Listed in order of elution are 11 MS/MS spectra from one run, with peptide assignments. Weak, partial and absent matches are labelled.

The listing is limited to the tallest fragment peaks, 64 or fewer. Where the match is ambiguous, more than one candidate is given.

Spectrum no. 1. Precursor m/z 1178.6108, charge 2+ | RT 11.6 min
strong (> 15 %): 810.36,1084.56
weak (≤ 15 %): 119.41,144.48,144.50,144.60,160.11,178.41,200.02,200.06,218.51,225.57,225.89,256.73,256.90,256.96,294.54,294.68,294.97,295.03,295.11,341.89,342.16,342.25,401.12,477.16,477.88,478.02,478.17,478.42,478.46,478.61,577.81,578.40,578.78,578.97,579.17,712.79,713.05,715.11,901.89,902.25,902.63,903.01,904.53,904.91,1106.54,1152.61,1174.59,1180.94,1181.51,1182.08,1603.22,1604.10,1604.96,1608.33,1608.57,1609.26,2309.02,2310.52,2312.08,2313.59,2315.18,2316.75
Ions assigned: no ion series assigned
ID: no reliable match

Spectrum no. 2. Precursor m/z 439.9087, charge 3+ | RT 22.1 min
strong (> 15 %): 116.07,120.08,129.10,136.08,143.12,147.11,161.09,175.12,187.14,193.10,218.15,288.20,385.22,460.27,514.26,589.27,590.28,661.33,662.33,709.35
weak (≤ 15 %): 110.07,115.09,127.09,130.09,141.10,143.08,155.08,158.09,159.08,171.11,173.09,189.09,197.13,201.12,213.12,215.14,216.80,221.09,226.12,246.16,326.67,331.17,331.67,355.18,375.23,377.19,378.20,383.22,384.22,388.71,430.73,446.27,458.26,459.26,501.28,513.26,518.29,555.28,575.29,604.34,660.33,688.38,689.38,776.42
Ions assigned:
175.12: y1
375.23: y3
446.27: y4
604.34: y6
776.42: y8
388.71: y8++
158.09: y1-NH3
201.12: a2
ID: VEK(gg)ATASAALSR
Est. probability: 55%
Other candidates: none

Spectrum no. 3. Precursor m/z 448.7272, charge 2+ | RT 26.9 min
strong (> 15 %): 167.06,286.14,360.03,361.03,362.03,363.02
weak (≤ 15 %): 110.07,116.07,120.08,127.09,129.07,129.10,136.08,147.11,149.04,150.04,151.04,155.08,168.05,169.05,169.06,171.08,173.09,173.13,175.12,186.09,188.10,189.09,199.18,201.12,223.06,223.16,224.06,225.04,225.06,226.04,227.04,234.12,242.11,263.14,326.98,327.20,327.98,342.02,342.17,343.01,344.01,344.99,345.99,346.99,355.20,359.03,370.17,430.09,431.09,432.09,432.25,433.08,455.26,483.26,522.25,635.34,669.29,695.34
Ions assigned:
147.11: y1
522.25: y5
635.34: y6
129.10: y1-H2O
234.12: a2
120.08: immonium F
ID: NFLSSSNK
Est. probability: 50%
Other candidates: none

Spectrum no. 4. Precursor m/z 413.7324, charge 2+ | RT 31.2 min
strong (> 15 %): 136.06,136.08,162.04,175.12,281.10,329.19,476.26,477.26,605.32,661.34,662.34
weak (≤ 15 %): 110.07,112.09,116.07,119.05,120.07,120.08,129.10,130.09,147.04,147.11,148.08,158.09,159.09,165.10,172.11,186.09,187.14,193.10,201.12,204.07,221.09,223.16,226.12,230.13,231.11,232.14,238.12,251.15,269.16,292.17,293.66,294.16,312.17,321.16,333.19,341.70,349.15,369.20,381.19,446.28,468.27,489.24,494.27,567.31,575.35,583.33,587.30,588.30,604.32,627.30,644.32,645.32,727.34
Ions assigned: no ion series assigned
ID: no reliable match
Several fragments fit a peptide of similar m/z: YGQFPGR/2 at m/z 412.71, with y1 175.12, b2 221.09, y2 232.14, y3 329.19, b3 349.15, y4 476.26, y5 604.32, y6 661.34

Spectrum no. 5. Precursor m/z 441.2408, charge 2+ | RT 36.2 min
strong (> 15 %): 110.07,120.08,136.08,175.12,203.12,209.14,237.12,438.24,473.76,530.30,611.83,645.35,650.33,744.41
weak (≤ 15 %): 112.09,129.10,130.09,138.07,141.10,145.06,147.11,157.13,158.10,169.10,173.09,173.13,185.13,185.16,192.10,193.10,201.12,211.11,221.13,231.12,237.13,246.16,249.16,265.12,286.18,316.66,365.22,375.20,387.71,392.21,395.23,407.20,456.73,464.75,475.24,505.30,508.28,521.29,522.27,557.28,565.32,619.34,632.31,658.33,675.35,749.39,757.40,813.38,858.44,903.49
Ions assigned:
175.12: y1
475.24: y4
645.35: y6
744.41: y7
237.13: b2
209.14: a2
110.07: immonium H
112.09: immonium R-NH3
ID: HVGLGWGR
Est. probability: 55%
Other candidates: none

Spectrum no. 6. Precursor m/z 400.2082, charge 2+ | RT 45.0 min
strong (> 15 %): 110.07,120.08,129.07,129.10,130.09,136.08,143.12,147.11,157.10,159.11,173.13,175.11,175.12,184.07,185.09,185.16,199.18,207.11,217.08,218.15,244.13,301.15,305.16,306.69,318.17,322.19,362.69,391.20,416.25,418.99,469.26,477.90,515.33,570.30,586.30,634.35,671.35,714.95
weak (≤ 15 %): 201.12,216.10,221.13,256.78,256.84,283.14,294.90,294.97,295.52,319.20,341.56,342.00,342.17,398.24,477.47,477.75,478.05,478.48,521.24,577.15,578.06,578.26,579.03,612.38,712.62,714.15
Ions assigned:
175.12: y1
322.19: y2
469.26: y3
570.30: y4
671.35: y5
129.07: b2
305.16: y2-NH3
362.69: y6-H2O++
391.20: prec-H2O++
120.08: immonium F
ID: GATTFFR
Est. probability: 90%
Other candidates: none
Chemical formula: C37H54N10O10
Mass error: -0.7 ppm
Bond coverage: 5 of 6
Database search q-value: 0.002

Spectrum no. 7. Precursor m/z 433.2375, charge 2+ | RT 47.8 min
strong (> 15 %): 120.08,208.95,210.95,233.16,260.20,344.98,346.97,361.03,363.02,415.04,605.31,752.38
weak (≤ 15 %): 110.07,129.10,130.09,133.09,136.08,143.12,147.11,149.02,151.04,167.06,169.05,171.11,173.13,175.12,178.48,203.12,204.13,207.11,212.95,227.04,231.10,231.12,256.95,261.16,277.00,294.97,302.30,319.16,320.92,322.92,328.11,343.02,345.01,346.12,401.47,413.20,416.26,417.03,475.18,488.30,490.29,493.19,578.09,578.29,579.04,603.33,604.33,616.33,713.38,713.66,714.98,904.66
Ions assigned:
147.11: y1
260.20: y2
490.29: y4
605.31: y5
752.38: y6
261.16: b2
129.10: y1-H2O
130.09: y1-NH3
233.16: a2
328.11: internal-DTE-H2O
346.12: internal-DTE
493.19: internal-FDTE
120.08: immonium F
ID: IFDTEIK
Est. probability: 90%
Other candidates: none
Chemical formula: C40H64N8O13
Mass error: +1.3 ppm
Bond coverage: 5 of 6
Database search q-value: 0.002

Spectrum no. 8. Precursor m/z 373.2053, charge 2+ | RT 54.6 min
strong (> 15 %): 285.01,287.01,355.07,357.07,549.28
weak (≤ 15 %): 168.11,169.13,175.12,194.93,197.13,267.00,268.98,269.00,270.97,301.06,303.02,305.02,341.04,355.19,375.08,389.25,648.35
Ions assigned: no ion series assigned
ID: not identified

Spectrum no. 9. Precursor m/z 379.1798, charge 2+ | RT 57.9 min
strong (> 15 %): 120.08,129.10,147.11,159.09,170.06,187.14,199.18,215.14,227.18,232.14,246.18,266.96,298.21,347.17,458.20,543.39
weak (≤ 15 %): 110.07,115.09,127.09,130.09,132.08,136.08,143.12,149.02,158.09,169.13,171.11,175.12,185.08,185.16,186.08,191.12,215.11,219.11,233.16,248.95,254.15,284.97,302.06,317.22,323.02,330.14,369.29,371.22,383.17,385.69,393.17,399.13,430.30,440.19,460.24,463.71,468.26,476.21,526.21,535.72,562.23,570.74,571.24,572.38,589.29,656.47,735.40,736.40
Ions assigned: no ion series assigned
ID: unidentified

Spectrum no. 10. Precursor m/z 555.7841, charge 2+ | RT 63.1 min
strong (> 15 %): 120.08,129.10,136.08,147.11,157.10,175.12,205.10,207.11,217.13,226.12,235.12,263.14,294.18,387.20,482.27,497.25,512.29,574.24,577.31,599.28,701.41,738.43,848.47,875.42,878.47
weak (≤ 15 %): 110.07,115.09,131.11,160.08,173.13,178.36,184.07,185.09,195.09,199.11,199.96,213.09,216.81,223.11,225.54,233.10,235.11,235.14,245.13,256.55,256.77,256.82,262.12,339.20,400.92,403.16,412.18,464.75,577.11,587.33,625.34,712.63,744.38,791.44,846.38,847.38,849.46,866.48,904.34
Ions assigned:
175.12: y1
577.31: y5
791.44: y7
878.47: y8
233.10: b2
403.16: b4-H2O
205.10: a2
120.08: immonium F
ID: TMSTIPSFAR
Est. probability: 75%
Other candidates: none

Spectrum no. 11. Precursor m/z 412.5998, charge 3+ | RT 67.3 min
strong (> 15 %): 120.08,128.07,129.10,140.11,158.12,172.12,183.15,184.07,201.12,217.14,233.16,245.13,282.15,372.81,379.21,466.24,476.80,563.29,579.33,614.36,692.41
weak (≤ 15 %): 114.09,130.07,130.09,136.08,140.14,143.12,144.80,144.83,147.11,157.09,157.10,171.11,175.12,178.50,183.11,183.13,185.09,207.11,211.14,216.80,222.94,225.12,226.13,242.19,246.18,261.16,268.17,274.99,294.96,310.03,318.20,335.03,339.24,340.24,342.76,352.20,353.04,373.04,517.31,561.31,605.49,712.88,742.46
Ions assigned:
175.12: y1
517.31: y5
614.36: y6
742.46: y7
476.80: y9++
318.20: y9+++
171.11: b2
143.12: a2
ID: IGLPLKPSALAR
Est. probability: 90%
Other candidates: none
Chemical formula: C57H102N16O14
Mass error: +1.2 ppm
Bond coverage: 6 of 11
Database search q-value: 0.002

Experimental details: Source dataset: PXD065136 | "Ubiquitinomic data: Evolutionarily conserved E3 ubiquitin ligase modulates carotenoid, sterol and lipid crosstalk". organism=Phaffia rhodozyma. Proteolysis: trypsin. Instrument used: Q Exactive HF-X. Fragmentation used: HCD.